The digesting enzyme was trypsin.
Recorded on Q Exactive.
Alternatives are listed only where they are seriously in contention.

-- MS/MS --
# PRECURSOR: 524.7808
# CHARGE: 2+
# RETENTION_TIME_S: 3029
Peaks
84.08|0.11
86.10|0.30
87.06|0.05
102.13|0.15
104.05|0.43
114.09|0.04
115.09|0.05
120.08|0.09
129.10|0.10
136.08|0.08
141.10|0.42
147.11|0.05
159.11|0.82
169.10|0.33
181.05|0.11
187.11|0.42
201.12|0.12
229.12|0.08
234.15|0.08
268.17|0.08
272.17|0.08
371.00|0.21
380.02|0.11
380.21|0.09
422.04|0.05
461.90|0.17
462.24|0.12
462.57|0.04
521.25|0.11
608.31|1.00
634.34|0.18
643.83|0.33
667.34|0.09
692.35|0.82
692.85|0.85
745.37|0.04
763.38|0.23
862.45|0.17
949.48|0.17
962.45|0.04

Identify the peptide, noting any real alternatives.
  VSVELSAESK (prob. 99%)

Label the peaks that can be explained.
147.11 is y1+ +K, 234.15 is y2+ +S, 521.25 is y5+ +SAE, 634.34 is y6+ +L, 763.38 is y7+ +E, 862.45 is y8+ +V, 949.48 is y9+ +S, 187.11 is b2+ +VS, 129.10 is y1-H2O+, 745.37 is y7-H2O+, 169.10 is b2-H2O+, 268.17 is b3-H2O+, 159.11 is a2+, 84.08 is immonium K-NH3, 86.10 is immonium L/I

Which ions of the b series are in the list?
b2.

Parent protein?
Putative alpha-macroglobulin (A0A4D5RM39, Ixodes scapularis), residues 642 to 651; number of other genes with the same peptide: 1.

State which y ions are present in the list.
y1, y2, y5, y6, y7, y8 and y9.